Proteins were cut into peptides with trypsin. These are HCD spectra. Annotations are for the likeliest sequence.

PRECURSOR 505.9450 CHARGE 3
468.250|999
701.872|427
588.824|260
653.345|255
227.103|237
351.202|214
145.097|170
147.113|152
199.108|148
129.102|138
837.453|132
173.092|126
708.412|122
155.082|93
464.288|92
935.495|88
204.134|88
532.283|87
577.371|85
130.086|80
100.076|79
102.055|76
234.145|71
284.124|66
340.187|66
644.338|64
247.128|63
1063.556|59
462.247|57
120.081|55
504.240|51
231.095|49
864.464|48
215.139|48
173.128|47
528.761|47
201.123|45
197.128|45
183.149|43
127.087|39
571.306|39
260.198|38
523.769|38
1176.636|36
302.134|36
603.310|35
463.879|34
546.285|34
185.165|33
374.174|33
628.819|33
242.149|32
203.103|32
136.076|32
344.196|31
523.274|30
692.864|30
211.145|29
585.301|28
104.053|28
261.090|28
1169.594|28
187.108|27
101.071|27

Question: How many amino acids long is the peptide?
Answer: Residue count: 13.

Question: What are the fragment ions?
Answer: 147.113 y1; 234.145 y2; 864.464 y7; 935.495 y8; 468.250 y8^2; 1063.556 y9; 532.283 y9^2; 1176.636 y10; 588.824 y10^2; 653.345 y11^2; 701.872 y12^2; 211.145 b2; 340.187 b3; 1169.594 b10; 585.301 b10^2; 129.102 y1-18; 130.086 y1-17; 523.274 y9-18^2; 523.769 y9-17^2; 644.338 y11-18^2; 692.864 y12-18^2; 183.149 a2; 145.097 int AT-28; 155.082 int AT-18; 173.092 int AT; 173.128 int LS-28; 199.108 int PE-28; 201.123 int LS; 227.103 int PE; 242.149 int IQ; 101.071 Imm-Q; 102.055 Imm-E; 104.053 Imm-M

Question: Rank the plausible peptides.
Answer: IPEIQATMRELSK
Probability correct: 99%
Close rivals: -

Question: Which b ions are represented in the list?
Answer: b2, b3 and b10.